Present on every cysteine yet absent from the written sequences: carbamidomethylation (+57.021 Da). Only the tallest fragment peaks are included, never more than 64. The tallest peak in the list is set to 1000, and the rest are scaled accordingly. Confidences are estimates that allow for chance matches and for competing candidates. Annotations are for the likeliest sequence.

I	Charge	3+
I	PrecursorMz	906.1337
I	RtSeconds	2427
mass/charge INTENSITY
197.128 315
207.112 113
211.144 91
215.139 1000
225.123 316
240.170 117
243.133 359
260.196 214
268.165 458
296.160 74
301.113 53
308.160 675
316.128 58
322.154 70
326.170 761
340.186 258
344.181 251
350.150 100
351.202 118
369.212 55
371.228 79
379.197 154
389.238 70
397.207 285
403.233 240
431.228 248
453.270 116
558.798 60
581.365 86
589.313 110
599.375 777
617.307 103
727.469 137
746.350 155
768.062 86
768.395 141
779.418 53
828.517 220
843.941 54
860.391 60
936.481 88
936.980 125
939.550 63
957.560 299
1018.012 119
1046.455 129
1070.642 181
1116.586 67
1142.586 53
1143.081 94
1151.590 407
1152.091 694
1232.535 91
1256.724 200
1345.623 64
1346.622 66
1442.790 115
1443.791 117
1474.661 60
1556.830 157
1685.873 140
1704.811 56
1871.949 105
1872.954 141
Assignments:
  260.196 y2+ +IK
  389.238 y3+ +E
  599.375 y5+ +PL
  727.469 y6+ +K
  828.517 y7+ +T
  957.560 y8+ +E
  1070.642 y9+ +I
  1256.724 y10+ +W
  1442.790 y12+ +GE
  1556.830 y13+ +N
  1685.873 y14+ +E
  1871.949 y15+ +W
  936.481 y15++
  1018.012 y16++ +Y
  1151.590 y19++ +PGL
  243.133 b2+ +EI
  344.181 b3+ +T
  371.228 y3-H2O+
  581.365 y5-H2O+
  939.550 y8-H2O+
  1142.586 y19-H2O++
  1143.081 y19-NH3++
  225.123 b2-H2O+
  326.170 b3-H2O+
  397.207 b4-H2O+
  215.139 a2+
  211.144 int PL
  268.165 int PGL
  301.113 int ENG
  316.128 int WE
  322.154 int YW-CO
  340.186 int PLE
  350.150 int YW
  431.228 int PGLY
  453.270 int PLEI
  617.307 int PGLYW
  746.350 int PGLYWE
  936.980 y15++ isotope
  1152.091 y19++ isotope
  1443.791 y12+ isotope
  1872.954 y15+ isotope
Suggested sequence: EITAPGLYWENGEWIETKPLEIK
ID confidence: firm, 99%
Molecular formula: C127H190N28O38
Calculated monoisotopic mass: 2715.3796 Da
Error: -0.1 ppm
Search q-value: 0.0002
From protein: Saccharopine dehydrogenase (Cst_c17970, L7VPQ1)
Position in protein: 190-212
Measured neutral mass: 2715.379 Da
Residues whose order the peaks leave open: E1-I2, P5-L7, G12-E13, P19-L20, I22-K23

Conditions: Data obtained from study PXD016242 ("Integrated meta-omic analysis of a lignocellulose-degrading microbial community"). Recorded for this sample: organism: SEM1b microbial consortium (Ruminiclostridium thermocellum, Coprothermobacter proteolyticus, Methanothermobacter thermautotrophicus and others); material: cells from culture; medium: spruce cellulose medium; time: 18 h. Proteins were proteolysed with trypsin. Measured on Q Exactive (HCD).